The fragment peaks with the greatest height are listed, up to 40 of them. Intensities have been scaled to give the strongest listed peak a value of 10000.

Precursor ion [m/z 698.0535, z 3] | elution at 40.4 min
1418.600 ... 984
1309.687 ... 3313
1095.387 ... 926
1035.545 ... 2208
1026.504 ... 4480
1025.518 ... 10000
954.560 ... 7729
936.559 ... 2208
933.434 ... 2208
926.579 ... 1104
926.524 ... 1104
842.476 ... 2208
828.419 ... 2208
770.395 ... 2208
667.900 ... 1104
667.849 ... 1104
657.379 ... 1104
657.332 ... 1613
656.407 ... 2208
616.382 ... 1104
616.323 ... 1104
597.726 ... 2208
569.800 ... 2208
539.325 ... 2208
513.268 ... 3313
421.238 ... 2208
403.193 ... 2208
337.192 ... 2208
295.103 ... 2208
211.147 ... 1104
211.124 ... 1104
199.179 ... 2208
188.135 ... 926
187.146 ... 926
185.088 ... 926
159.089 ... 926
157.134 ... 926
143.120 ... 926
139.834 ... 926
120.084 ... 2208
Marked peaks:
* 770.395 = y6+
* 1025.518 = y9+ +PSA
* 513.268 = y9++
* 569.800 = y10++ +L
* 656.407 = b7+
* 954.560 = b10+ +QGL
* 539.325 = b6-H2O+
* 936.559 = b10-H2O+
* 187.146 = a2+
* 926.579 = a10+
* 120.084 = imm F
Best match: TLASLAVQGLLPSAFGYIDR
Estimated confidence: 60%
Close rivals: something else [40%]

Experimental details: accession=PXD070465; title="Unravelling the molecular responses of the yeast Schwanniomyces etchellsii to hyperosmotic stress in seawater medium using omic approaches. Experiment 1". Sample details: organism: Schwanniomyces etchellsii; strain: CECT 11406; material: yeast cells. Digest: trypsin. For these measurements the instrument was TripleTOF 6600+.